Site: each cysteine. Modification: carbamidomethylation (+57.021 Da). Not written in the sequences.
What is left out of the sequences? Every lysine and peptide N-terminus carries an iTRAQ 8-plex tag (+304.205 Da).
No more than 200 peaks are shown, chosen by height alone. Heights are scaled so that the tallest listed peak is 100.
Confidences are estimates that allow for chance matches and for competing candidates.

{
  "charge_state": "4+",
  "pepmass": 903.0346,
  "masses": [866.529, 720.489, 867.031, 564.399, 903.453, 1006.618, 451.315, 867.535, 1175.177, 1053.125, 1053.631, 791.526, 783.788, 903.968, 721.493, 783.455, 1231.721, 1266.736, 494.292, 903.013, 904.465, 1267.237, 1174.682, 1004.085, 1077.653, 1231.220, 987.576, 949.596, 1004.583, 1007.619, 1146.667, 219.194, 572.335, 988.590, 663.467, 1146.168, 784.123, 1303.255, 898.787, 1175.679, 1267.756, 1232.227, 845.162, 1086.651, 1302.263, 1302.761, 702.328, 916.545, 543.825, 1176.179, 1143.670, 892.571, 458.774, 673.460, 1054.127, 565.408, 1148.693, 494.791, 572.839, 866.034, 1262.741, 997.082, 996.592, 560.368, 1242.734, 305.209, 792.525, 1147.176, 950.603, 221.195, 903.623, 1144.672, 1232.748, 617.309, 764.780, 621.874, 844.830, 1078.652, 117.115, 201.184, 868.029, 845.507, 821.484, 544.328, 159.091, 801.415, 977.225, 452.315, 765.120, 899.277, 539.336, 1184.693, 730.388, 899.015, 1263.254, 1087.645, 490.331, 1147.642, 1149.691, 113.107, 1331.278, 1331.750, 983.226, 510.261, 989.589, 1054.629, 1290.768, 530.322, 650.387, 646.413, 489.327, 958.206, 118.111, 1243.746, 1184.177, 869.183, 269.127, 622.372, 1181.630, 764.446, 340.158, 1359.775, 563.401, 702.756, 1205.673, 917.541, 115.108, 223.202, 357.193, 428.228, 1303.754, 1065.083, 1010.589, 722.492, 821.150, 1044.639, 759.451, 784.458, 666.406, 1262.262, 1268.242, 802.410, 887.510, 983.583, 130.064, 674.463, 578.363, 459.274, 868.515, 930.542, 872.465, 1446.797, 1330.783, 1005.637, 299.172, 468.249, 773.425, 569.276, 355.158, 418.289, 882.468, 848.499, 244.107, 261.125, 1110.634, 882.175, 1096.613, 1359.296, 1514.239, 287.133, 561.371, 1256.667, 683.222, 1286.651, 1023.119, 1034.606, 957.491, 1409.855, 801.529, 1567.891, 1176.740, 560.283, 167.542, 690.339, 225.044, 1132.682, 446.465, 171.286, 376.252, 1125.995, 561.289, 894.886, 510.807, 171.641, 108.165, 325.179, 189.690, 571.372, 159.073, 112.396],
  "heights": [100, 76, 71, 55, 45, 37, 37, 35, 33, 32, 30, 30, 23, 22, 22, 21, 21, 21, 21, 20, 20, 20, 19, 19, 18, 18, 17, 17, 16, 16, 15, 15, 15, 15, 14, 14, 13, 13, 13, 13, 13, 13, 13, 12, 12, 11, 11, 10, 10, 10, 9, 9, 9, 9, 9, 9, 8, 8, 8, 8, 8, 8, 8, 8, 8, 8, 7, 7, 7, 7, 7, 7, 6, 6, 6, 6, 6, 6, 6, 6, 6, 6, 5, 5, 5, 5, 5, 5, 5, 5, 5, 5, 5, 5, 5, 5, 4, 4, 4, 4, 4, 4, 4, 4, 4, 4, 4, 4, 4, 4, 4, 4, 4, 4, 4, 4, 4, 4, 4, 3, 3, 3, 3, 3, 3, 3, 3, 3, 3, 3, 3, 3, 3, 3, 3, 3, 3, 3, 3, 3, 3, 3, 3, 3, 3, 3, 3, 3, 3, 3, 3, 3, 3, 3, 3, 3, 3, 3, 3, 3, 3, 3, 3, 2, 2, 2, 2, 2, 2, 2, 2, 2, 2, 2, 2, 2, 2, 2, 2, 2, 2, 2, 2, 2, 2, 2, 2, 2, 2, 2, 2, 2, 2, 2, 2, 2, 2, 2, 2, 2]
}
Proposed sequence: ALALGADAVGVGKPYLWGLAAGGTAGVIK
Reliability: almost certain, 98%
PTMs: only the fixed ones | Molecular formula: C146[13C]21H274N41[15N]3O43 | Cleavages seen: 24 of 28 | Protein: FMN hydroxy acid dehydrogenase domain-containing protein (PTTT1_LOCUS47036, A0A8J9SF58) | Protein's organism: Phaeodactylum tricornutum
Peak identities:
* 451.315 = y1 +K
* 564.399 = y2 +I
* 663.467 = y3 +V
* 720.489 = y4 +G
* 791.526 = y5 +A
* 892.571 = y6 +T
* 949.596 = y7 +G
* 1006.618 = y8 +G
* 1077.653 = y9 +A
* 539.336 = y9++
* 1148.693 = y10 +A
* 1262.262 = y20++
* 376.252 = b1 +A
* 489.327 = b2 +L
* 560.368 = b3 +A
* 673.460 = b4 +L
* 916.545 = b7 +GAD
* 987.576 = b8 +A
* 1086.651 = b9 +V
* 1143.670 = b10 +G
* 1242.734 = b11 +V
* 866.529 = b13++ +GK
* 996.592 = b15++ +PY
* 1053.125 = b16++ +L
* 1146.168 = b17++ +W
* 1174.682 = b18++ +G
* 1231.220 = b19++ +L
* 1266.736 = b20++ +A
* 1302.263 = b21++ +A
* 1330.783 = b22++ +G
* 1359.296 = b23++ +G
* 530.322 = y9-H2O++
* 930.542 = y16-H2O++
* 1175.177 = y18-H2O++
* 898.787 = prec-NH3++++
* 244.107 = int WG
* 261.125 = int PY
* 287.133 = int AGGT
* 357.193 = int LWG
* 428.228 = int WGLA
* 490.331 = int GK
* 560.283 = int PYLW
* 617.309 = int PYLWG
* 646.413 = int GVGK
* 730.388 = int PYLWGL
* 159.091 = Imm-W
* 113.107 = tag reporter
* 115.108 = tag reporter
* 117.115 = tag reporter
* 118.111 = tag reporter
* 452.315 = y1 13C
* 561.371 = b3 13C
* 674.463 = b4 13C
* 721.493 = y4 13C
* 722.492 = y4 13C2
* 792.525 = y5 13C
* 867.031 = b13++ 13C
* 867.535 = b13++ 13C2
* 868.029 = b13++ 13C3
* 917.541 = b7 13C
* 950.603 = y7 13C
* 1007.619 = y8 13C
* 1053.631 = b16++ 13C
* 1054.127 = b16++ 13C2
* 1054.629 = b16++ 13C3
* 1078.652 = y9 13C
* 1087.645 = b9 13C
* 1144.672 = b10 13C
* 1146.667 = b17++ 13C
* 1147.176 = b17++ 13C2
* 1149.691 = y10 13C
* 1175.679 = y18-H2O++ 13C
* 1176.179 = y18-H2O++ 13C2
* 1231.721 = b19++ 13C
* 1232.227 = b19++ 13C2
* 1243.746 = b11 13C
* 1267.237 = b20++ 13C
* 1302.761 = b21++ 13C
* 1303.255 = b21++ 13C2
* 1303.754 = b21++ 13C3
* 1331.278 = b22++ 13C

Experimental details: Sample origin: Phaeodactylum tricornutum. Sample conditions: material: cells. Protein cleavage by trypsin. Spectra were acquired on LTQ Orbitrap Velos.